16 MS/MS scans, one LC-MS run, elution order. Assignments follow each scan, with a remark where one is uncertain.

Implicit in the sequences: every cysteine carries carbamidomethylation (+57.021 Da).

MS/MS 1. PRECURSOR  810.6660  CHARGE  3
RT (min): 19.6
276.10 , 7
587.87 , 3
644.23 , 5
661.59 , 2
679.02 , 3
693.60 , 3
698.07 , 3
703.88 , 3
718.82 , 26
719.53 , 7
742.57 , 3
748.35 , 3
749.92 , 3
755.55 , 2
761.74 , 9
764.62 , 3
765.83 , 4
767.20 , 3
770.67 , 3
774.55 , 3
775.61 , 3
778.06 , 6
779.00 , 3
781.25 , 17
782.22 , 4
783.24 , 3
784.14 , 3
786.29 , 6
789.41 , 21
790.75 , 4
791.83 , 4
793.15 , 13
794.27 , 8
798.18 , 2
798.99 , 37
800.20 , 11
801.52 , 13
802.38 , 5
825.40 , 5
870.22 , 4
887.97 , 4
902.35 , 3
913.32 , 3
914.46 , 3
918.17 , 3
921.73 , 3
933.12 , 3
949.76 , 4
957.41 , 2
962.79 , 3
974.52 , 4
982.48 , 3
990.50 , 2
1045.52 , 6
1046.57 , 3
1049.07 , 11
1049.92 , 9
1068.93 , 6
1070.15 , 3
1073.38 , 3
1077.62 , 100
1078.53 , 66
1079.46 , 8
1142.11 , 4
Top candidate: FQGPTCEM[+15.9949]CQTCLGVCAEHK as its M+1 isotope
Posterior probability: 0.98
Modifications: oxidation on M8 | Matched intensity: 29% | Order not shown by the fragments: F1-Q2, P4-Q10, T11-C12, L13-V15, C16-K20
Peak labels:
mz,ion
644.23,y5
913.32,y8
587.87,y10++
1049.07,y17++
1077.62,y18++
718.82,y18+++
276.10,b2

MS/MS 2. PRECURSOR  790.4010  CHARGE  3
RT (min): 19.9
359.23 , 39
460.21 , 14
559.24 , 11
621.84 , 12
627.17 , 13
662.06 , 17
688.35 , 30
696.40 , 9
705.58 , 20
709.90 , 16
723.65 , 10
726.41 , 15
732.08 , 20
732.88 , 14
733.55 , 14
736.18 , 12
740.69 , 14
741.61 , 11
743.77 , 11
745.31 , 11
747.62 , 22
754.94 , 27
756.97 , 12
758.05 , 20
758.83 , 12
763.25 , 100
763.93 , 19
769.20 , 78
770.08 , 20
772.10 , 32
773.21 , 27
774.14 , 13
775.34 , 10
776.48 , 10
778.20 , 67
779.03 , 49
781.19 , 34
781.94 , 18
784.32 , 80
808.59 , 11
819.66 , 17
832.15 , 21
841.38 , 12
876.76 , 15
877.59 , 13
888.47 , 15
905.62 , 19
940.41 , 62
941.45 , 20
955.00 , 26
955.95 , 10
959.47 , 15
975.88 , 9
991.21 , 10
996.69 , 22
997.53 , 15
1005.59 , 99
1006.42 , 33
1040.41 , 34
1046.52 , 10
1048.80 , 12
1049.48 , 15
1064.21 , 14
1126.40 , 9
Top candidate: AHSTEQVTSQGPVSATVEVTSPR as its M+1 isotope
Posterior probability: 0.99
Modifications: none | Matched intensity: 30% | Order not shown by the fragments: A1-V7, S9-G11, P12-V13, T16-V17, S21-R23
Peak labels:
mz,ion
359.23,y3
460.21,y4
559.24,y5
688.35,y6
888.47,y8
959.47,y9
1046.52,y10
621.84,y12++
758.05,y15++
808.59,y16++
1126.40,b11
662.06,b13++
905.62,b18++
955.00,b19++
1005.59,b20++
705.58,b14++ or y14-H2O++
784.32,precursor-H2O+++

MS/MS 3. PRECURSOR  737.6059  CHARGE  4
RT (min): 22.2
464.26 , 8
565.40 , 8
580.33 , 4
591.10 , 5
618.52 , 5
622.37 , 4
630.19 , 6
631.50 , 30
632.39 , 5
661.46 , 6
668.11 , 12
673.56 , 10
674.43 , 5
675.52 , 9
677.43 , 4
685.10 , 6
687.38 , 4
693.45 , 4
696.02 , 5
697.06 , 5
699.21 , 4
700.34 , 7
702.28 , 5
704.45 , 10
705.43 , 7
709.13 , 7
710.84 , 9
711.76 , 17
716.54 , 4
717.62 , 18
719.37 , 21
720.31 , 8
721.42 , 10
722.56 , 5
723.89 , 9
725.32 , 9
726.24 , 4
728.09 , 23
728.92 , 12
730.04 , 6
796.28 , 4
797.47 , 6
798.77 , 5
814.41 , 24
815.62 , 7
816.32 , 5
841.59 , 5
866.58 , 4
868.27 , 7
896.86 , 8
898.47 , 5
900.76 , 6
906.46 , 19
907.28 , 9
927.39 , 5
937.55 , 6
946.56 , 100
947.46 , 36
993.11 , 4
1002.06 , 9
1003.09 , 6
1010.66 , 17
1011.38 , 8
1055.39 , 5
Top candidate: TQDGVALEIQPLNSQEGM[+15.9949]DNEEKEKK as its M+1 isotope
Posterior probability: 0.80
Also possible: TQDGVALEIQP[+15.9949]LNSQEGMDNEEKEKK as its M+1 isotope, probability 0.05
The fragments leave the site open.
Peak labels, assuming the first:
mz,ion
661.46,y5
946.56,y16++
631.50,y16+++
1010.66,y17++
711.76,y18+++
814.41,b8
927.39,b9
1055.39,b10

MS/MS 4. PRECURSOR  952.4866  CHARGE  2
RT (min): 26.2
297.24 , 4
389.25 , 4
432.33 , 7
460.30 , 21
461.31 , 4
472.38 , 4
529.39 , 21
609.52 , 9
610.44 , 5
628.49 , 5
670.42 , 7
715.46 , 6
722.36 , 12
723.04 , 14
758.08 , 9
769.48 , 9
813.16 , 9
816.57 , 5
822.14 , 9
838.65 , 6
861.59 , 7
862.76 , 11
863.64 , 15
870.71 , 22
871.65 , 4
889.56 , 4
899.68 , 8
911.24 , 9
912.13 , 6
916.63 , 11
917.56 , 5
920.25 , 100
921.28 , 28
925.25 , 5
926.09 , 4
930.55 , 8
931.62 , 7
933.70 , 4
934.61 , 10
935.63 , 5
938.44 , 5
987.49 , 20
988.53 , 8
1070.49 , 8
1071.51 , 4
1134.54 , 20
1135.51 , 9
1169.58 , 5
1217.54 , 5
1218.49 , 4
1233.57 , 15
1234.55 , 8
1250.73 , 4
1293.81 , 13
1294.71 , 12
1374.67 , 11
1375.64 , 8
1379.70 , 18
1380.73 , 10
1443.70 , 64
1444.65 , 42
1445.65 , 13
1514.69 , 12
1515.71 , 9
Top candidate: YPQAPIVM[+15.9949]GNTSVGPEVK as its M+1 isotope
Posterior probability: 0.99
Modifications: oxidation on M8 | Matched intensity: 55% | Order not shown by the fragments: P5-I6, P15-K18
Peak labels:
mz,ion
472.38,y4
529.39,y5
628.49,y6
715.46,y7
816.57,y8
930.55,y9
987.49,y10
1134.54,y11
1233.57,y12
1443.70,y14
722.36,y14++
1514.69,y15
758.08,y15++
822.14,y16++
870.71,y17++
389.25,b3
460.30,b4
670.42,b6
769.48,b7
916.63,b8
1374.67,b13
813.16,y16-H2O++
861.59,y17-H2O++
1070.49,b10-NH3
432.33,a4
461.31,b4 isotope
917.56,b8 isotope
988.53,y10 isotope
1071.51,b10-NH3 isotope
1135.51,y11 isotope
1234.55,y12 isotope
1375.64,b13 isotope
1444.65,y14 isotope
1515.71,y15 isotope

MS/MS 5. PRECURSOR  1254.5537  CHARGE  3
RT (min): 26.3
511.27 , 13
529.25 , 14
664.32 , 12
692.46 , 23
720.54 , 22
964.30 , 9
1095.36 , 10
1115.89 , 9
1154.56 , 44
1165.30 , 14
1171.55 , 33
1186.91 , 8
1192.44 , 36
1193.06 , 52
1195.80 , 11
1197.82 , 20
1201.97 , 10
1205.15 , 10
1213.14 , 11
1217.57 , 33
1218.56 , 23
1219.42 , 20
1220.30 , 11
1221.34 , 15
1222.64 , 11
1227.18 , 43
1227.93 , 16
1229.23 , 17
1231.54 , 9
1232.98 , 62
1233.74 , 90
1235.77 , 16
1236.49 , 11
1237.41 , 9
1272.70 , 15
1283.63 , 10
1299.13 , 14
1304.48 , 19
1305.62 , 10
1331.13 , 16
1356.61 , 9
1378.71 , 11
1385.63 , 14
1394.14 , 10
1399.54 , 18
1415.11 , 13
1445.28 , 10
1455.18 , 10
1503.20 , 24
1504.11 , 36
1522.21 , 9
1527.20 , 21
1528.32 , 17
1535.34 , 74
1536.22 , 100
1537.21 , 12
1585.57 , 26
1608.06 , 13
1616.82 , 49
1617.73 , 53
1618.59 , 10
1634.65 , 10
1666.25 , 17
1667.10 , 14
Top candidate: ADDKVYP[+15.9949]GEQYTYVMHASQEQSPGVEDANCVTR as its M+1 isotope
Posterior probability: 0.65
Also possible: ADDKVYPGEQYTYVM[+15.9949]HASQEQSPGVEDANCVTR as its M+1 isotope, probability 0.20
The fragments leave the site open.
Peak labels, assuming the first:
mz,ion
720.54,y6
964.30,y8
1217.57,y11
1304.48,y12
1385.63,y24++
1535.34,y27++
1616.82,y28++
1666.25,y29++
1192.44,y31+++
529.25,b5
1165.30,b20++
1229.23,b21++
1272.70,b22++
1399.54,b25++
511.27,b5-H2O
692.46,b6 or b12++
1218.56,y11 isotope
1305.62,y12 isotope

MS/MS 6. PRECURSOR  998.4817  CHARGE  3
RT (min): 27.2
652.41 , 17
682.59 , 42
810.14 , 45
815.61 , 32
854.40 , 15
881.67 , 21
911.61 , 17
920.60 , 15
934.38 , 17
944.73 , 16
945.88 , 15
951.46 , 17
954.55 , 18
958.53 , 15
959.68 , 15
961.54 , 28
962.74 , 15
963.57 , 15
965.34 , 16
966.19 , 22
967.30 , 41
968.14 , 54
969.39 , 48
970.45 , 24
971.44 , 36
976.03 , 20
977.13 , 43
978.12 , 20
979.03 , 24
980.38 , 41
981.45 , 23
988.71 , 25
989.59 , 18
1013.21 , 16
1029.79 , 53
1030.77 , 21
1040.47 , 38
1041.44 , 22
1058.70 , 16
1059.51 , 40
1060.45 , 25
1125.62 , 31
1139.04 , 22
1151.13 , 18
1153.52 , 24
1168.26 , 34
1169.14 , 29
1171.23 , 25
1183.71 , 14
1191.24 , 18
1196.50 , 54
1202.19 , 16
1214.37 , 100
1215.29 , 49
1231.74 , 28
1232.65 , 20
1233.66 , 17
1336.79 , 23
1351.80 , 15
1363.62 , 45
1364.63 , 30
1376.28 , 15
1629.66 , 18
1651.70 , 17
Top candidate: IQVSSEKESAPDTGAEPILADSDPAYSSK as its M+1 isotope
Posterior probability: 0.90
Modifications: none | Matched intensity: 36% | Order not shown by the fragments: I1-Q2, V3-A10, P11-E16, P17-I18, S22-D23, P24-Y26, S27-K29
Peak labels:
mz,ion
652.41,y6
854.40,y8
969.39,y9
1040.47,y10
1153.52,y11
1363.62,y13
682.59,y13++
967.30,y19++
1376.28,y27++
1059.51,b10
1629.66,b16
815.61,b16++
920.60,b18++
977.13,b19++
1171.23,b23++
1336.79,b26++
971.44,b9-NH3
911.61,b18-H2O++
1041.44,y10 isotope
1060.45,b10 isotope
1364.63,y13 isotope

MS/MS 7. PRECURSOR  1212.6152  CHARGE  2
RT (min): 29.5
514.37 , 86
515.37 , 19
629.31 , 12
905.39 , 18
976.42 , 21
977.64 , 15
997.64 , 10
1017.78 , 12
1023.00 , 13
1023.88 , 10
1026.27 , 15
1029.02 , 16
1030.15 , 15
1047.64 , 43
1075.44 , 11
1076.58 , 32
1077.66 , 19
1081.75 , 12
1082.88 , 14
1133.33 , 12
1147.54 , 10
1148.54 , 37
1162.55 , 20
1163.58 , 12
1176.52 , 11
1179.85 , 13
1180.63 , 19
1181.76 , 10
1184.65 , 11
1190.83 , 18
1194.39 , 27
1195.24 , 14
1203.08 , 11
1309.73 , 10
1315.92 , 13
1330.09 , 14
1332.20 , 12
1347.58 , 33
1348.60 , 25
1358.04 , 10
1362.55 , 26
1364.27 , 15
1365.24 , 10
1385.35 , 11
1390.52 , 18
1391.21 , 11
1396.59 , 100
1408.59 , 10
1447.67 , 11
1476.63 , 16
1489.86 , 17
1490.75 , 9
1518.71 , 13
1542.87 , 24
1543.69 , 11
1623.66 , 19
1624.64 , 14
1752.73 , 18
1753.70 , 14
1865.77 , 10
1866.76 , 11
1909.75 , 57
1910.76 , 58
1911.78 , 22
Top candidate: GTTLGKIEFEGQSVAFEDPNKR as its M+1 isotope
Posterior probability: 0.99
Modifications: none | Matched intensity: 43% | Order not shown by the fragments: G1-G5, G11-Q12, F16-E17, P19-R22
Peak labels:
mz,ion
514.37,y4
629.31,y5
905.39,y7
976.42,y8
1075.44,y9
1162.55,y10
1347.58,y12
1476.63,y13
1623.66,y14
1752.73,y15
1865.77,y16
997.64,y17++
1076.58,b10
1447.67,b14
1518.71,b15
1909.75,b18
1203.08,precursor-H2O++
515.37,y4 isotope
1077.66,b10 isotope
1163.58,y10 isotope
1624.64,y14 isotope
1753.70,y15 isotope
1866.76,y16 isotope
1910.76,b18 isotope

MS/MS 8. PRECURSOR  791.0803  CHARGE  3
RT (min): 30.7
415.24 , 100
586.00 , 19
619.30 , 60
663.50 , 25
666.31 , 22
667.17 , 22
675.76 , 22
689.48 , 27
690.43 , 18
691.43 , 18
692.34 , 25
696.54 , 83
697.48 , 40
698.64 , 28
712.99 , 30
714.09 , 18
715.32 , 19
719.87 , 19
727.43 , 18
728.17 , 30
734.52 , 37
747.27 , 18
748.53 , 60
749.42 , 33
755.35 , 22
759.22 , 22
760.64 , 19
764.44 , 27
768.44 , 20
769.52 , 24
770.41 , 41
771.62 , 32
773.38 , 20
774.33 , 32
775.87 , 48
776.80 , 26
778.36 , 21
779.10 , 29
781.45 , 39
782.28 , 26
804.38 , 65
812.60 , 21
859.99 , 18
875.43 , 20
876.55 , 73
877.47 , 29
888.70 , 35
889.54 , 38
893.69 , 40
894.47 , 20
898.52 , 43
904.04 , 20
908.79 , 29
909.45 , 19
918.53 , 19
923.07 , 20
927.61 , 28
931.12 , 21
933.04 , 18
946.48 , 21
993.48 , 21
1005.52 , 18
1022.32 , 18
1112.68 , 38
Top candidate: LDEEVNKGDILVVAAGQPEM[+15.9949]VK as its M+1 isotope
Posterior probability: 0.70
Also possible: LDEEVNKGDILVVAAGQP[+15.9949]EMVK as its M+1 isotope, probability 0.20
The fragments leave the site open.
Peak labels, assuming the first:
mz,ion
619.30,y5
747.27,y6
804.38,y7
875.43,y8
946.48,y9
663.50,b12++
712.99,b13++
748.53,b14++
812.60,b16++
876.55,b17++
1112.68,b21++

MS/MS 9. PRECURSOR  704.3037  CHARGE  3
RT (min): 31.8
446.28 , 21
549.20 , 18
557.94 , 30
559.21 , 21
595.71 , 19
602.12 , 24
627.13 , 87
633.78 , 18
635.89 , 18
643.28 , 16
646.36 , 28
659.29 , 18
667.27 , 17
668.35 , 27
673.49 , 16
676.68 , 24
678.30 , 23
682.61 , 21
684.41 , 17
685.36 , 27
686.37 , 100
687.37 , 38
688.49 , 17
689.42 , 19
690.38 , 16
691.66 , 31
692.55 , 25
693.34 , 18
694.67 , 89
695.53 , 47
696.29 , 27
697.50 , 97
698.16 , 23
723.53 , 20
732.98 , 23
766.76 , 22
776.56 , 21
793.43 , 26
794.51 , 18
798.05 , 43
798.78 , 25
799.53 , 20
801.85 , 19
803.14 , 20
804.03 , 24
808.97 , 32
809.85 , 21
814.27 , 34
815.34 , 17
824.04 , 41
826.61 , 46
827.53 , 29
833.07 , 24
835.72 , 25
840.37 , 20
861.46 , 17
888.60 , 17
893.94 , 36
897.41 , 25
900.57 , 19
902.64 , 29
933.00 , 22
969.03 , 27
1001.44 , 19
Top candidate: HGDTWGSVCDSDFSLEAAR as its M+1 isotope
Posterior probability: 0.99
Modifications: only the fixed ones | Matched intensity: 19% | Order not shown by the fragments: H1-S7, C9-D12, A18-R19
Peak labels:
mz,ion
446.28,y4
559.21,y5
646.36,y6
793.43,y7
635.89,y11++
685.36,y12++
840.37,b8
659.29,b12++
732.98,b13++
833.07,b15++
897.41,b16++
933.00,b17++
824.04,b15-H2O++
698.16,precursor-H2O+++

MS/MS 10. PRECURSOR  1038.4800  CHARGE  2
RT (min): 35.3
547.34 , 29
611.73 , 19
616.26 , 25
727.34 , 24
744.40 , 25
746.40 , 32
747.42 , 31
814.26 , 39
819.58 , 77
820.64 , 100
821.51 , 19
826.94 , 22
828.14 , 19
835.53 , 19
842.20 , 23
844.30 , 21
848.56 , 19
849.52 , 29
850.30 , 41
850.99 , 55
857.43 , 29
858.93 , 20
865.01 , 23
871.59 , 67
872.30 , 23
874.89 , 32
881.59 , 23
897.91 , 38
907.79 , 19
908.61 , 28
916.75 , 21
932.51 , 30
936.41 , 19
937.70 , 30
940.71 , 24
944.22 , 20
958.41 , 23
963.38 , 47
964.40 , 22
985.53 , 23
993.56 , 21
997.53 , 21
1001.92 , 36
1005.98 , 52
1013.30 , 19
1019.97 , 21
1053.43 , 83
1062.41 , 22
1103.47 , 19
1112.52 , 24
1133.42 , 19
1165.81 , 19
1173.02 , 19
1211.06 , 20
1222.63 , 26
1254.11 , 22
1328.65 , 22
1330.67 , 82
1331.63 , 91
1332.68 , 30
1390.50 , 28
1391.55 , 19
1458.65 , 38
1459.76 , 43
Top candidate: SLNEGAIEQAVSEEAEDQR as its M+1 isotope
Posterior probability: 0.75
Peak labels:
mz,ion
547.34,y4
963.38,y8
1062.41,y9
1133.42,y10
1390.50,y12
814.26,b8
1013.30,b10
1112.52,b11
1328.65,b13
964.40,y8 isotope
1391.55,y12 isotope

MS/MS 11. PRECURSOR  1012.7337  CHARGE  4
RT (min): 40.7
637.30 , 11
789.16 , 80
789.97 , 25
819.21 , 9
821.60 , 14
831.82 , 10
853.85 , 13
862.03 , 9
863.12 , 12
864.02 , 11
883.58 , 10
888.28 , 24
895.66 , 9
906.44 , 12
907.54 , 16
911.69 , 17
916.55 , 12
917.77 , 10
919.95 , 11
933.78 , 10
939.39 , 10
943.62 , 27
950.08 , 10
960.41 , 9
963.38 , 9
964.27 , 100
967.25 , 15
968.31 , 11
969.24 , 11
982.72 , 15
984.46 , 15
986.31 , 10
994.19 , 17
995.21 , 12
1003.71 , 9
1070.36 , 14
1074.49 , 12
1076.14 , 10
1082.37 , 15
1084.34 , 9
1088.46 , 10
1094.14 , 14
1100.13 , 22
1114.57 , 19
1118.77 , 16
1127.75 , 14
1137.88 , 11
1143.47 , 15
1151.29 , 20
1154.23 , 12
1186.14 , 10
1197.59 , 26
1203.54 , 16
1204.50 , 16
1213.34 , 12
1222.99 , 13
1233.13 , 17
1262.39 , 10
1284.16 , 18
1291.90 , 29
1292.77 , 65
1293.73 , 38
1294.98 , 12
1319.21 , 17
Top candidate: QLQQAVTGISNAAQATASDDASQHQGGGGELAYALNNFDK as its M+1 isotope
Posterior probability: 0.90
Modifications: none | Matched intensity: 10% | Order not shown by the fragments: Q1-I9, S10-T16, A17-S18, A21-A32, A34-L35, N36-K40
Peak labels:
mz,ion
637.30,y5
821.60,y7
984.46,y8
1154.23,y22++
1233.13,y24++
939.39,b9
986.31,b20++
1197.59,y23++ or b24++

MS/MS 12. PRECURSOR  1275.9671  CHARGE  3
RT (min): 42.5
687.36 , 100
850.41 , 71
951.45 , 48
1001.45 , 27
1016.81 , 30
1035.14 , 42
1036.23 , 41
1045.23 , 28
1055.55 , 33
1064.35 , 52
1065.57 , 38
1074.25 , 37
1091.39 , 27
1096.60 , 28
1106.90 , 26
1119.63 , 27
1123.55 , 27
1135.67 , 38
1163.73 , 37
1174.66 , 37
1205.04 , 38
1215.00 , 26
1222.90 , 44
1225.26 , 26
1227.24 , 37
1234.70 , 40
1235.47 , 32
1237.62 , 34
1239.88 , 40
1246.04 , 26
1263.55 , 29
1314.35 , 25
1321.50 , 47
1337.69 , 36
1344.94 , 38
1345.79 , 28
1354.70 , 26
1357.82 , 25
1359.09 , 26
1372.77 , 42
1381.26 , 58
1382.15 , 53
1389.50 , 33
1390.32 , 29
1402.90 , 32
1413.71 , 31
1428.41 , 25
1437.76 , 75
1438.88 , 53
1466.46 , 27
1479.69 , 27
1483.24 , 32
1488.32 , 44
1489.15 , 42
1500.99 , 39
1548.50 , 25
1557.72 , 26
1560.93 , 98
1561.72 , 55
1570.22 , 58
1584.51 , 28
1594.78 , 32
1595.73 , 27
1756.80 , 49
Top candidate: AWVNQLETQTGEASKLPYDVTTEQALTYPEVQSK as its M+1 isotope
Posterior probability: 0.90
Modifications: none | Matched intensity: 32% | Order not shown by the fragments: A1-L6, E7-E12, A13-K15, P17-V20, T21-E23, P29-K34
Peak labels:
mz,ion
687.36,y6
850.41,y7
951.45,y8
1135.67,y10
1263.55,y11
1594.78,y14
1035.14,y18++
1091.39,y19++
1234.70,y22++
1557.72,y28++
1756.80,b16
1381.26,b25++
1437.76,b26++
1488.32,b27++
1570.22,b28++
1479.69,b27-NH3++ or b27-H2O++
1595.73,y14 isotope

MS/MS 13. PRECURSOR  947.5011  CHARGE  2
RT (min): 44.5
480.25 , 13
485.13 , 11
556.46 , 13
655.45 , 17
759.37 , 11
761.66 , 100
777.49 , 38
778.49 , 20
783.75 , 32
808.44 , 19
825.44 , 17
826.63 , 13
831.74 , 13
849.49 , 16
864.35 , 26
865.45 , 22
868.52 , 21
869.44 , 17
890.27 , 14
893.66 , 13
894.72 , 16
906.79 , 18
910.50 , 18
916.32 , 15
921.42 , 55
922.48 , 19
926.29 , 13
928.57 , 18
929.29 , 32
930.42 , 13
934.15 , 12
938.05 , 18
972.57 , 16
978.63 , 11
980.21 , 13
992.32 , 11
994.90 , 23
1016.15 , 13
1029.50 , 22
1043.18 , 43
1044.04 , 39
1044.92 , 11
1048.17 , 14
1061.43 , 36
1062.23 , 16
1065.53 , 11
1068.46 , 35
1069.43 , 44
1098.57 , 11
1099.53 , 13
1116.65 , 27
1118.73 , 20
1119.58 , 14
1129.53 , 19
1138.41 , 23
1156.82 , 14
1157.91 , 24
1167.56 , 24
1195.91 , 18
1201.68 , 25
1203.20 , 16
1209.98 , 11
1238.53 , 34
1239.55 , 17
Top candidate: TQLVNVAVFGSPWM[+15.9949]TVK as its M+1 isotope
Posterior probability: 0.80
Also possible: TQLVNVAVFGSP[+15.9949]WMTVK as its M+1 isotope, probability 0.10
The fragments leave the site open.
Peak labels, assuming the first:
mz,ion
777.49,y6
864.35,y7
921.42,y8
1068.46,y9
1167.56,y10
1238.53,y11
655.45,b6
825.44,b8
972.57,b9
1029.50,b10
1116.65,b11
759.37,y6-H2O
808.44,b8-NH3
1098.57,b11-H2O
1099.53,b11-NH3
938.05,precursor-H2O++
778.49,y6 isotope
922.48,y8 isotope
1239.55,y11 isotope

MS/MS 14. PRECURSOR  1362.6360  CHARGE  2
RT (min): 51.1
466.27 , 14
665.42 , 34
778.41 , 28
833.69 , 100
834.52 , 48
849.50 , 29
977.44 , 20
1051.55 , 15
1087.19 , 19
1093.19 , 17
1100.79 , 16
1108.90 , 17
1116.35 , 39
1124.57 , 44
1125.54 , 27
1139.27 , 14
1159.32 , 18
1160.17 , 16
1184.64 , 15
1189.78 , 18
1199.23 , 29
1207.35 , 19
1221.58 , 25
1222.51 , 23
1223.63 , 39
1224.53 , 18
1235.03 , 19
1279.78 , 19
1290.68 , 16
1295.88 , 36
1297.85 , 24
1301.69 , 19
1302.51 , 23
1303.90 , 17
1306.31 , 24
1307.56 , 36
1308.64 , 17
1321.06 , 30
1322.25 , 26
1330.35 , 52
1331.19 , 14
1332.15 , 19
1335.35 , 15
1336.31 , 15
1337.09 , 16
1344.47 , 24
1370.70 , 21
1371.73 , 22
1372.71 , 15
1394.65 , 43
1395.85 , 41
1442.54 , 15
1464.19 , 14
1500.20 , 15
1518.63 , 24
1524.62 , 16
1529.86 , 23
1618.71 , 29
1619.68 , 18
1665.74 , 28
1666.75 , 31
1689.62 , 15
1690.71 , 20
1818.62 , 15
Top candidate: YYGGGYGSTQATFM[+15.9949]VFQALAQYQR as its M+1 isotope
Posterior probability: 0.90
Modifications: oxidation on M14 | Matched intensity: 24% | Order not shown by the fragments: G3-A11, T12-F13, A20-Q21, Y22-R24
Peak labels:
mz,ion
466.27,y3
665.42,y5
778.41,y6
849.50,y7
977.44,y8
1124.57,y9
1223.63,y10
1370.70,y11
1618.71,y13
1199.23,y22++
1125.54,y9 isotope
1224.53,y10 isotope
1371.73,y11 isotope
1619.68,y13 isotope

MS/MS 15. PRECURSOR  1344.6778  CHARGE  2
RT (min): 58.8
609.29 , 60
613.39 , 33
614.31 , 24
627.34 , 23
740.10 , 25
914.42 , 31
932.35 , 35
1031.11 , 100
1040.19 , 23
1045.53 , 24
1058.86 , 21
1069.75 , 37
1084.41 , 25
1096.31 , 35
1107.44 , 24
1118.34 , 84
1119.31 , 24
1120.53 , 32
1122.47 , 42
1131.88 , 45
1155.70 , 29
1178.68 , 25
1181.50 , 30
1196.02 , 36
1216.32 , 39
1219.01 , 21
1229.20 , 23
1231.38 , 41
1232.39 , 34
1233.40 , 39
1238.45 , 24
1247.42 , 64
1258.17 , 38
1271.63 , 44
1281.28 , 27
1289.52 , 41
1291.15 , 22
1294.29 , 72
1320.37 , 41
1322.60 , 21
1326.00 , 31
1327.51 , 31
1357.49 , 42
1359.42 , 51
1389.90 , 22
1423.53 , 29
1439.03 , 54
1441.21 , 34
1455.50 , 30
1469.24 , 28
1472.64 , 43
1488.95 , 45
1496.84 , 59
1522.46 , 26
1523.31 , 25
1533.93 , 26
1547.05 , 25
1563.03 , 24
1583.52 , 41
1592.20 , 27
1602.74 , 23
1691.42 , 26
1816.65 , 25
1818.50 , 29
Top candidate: IVTIAEPFNTELQLWQM[+15.9949]ESFFK as its M+1 isotope
Posterior probability: 0.90
Modifications: oxidation on M17 | Matched intensity: 26% | Order not shown by the fragments: I1-V2, T3-E6, P7-F8, N9-E11, Q16-K22
Peak labels:
mz,ion
932.35,y7
1118.34,y8
1231.38,y9
1359.42,y10
1472.64,y11
1816.65,y14
1031.11,y16++
1238.45,y20++
627.34,b6
1178.68,y19-H2O++
1229.20,y20-H2O++
609.29,b6-H2O
1119.31,y8 isotope
1232.39,y9 isotope

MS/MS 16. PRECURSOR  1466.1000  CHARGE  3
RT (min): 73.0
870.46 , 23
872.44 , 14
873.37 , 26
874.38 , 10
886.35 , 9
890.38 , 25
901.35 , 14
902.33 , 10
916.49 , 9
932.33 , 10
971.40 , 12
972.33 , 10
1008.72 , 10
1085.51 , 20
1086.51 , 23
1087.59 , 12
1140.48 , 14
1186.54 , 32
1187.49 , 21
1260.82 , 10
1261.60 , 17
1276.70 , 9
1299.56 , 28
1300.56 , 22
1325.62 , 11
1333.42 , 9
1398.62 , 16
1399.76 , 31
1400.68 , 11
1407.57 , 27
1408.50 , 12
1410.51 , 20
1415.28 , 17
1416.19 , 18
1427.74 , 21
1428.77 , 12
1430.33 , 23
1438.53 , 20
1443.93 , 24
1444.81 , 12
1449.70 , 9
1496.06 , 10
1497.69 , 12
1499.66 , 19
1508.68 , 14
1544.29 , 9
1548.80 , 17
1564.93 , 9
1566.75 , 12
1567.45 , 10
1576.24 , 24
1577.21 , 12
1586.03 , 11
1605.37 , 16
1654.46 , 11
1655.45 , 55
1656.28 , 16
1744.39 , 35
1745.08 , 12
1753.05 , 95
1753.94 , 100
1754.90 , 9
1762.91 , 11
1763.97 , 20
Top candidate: LAELNSYVPVSAYTGPLVEDFLSGFQVVVLTNTPLEDQLR as its M+2 isotope
Posterior probability: 0.90
Modifications: none | Matched intensity: 54% | Order not shown by the fragments: L1-V8, P9-V10, S11-A12, P16-V18, E19-L22, S23-Q26, P34-R40
Peak labels:
mz,ion
870.46,y7
971.40,y8
1085.51,y9
1186.54,y10
1299.56,y11
1398.62,y12
1497.69,y13
1008.72,y18++
1260.82,y22++
1415.28,y25++
1443.93,y26++
1576.24,y28++
1753.05,y32++
890.38,b8
1086.51,b10
1407.57,b13
1508.68,b14
1399.76,b26++
1449.70,b27++
1655.45,b31++
1762.91,b33++
873.37,b8-NH3
1744.39,y32-H2O++ or y32-NH3++
874.38,b8-NH3 isotope
1087.59,b10 isotope
1187.49,y10 isotope
1300.56,y11 isotope
1408.50,b13 isotope

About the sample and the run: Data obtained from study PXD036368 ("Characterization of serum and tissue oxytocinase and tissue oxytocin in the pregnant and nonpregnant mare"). Origin (species): Equus caballus. Proteins were digested with trypsin. Recorded on Orbitrap Fusion. Expect fragment mass errors of up to 0.5 m/z.